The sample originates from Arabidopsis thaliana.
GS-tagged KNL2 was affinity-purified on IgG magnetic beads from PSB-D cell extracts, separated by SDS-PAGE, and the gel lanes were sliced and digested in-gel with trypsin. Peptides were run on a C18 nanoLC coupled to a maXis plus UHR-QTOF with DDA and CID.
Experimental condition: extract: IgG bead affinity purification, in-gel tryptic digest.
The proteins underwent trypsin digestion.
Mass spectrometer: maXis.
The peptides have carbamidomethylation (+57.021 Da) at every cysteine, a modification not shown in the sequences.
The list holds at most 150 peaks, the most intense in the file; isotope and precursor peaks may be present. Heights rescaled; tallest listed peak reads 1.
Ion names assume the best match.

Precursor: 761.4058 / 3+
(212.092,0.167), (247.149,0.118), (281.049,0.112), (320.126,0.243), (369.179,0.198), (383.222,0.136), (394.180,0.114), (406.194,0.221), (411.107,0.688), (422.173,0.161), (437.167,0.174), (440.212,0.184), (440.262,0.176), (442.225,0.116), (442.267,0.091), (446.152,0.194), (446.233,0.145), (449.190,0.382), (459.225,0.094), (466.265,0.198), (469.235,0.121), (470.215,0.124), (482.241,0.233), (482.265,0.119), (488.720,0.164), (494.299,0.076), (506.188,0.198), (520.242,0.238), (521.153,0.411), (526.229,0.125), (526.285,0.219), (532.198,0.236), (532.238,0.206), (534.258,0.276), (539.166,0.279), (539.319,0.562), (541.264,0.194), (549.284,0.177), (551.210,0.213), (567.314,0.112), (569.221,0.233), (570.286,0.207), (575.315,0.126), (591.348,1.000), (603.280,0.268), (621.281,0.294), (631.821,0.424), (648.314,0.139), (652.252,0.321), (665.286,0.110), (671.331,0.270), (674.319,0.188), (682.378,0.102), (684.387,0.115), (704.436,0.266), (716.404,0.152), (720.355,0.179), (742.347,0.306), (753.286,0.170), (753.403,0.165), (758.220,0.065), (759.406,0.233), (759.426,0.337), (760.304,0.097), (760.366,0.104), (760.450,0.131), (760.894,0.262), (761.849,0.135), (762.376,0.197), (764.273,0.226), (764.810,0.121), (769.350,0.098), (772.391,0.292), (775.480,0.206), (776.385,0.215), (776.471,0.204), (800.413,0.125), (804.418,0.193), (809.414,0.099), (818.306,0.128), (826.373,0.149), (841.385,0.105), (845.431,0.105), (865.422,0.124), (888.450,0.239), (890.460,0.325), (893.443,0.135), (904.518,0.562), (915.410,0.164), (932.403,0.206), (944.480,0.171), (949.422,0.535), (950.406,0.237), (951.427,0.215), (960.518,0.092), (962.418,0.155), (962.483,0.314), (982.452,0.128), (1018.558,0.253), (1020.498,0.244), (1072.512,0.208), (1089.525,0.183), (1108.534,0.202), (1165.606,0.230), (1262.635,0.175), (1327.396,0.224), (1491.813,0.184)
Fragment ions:
y4	494.299
y5	591.348
y6	704.436
y7	775.480
y8	904.518
y9	1018.558
y10	1165.606
y13	1491.813
b6	621.281
b7	720.355
b9	890.460
y11-NH3	1262.635
y11-NH3^2+	631.821
b4-H2O	369.179
b5-H2O	440.212
b6-H2O	603.280
Peptide call: SLADAYVAVLNFNEALPYALK [99%]
Modifications: none
Mass error: -1.7 ppm
Share of listed intensity explained: 21%
Backbone bonds with an ion: 11 of 20
Measured neutral mass: 2281.196 Da
Order not shown by the fragments: S1-Y6, L10-N11, Y18-K21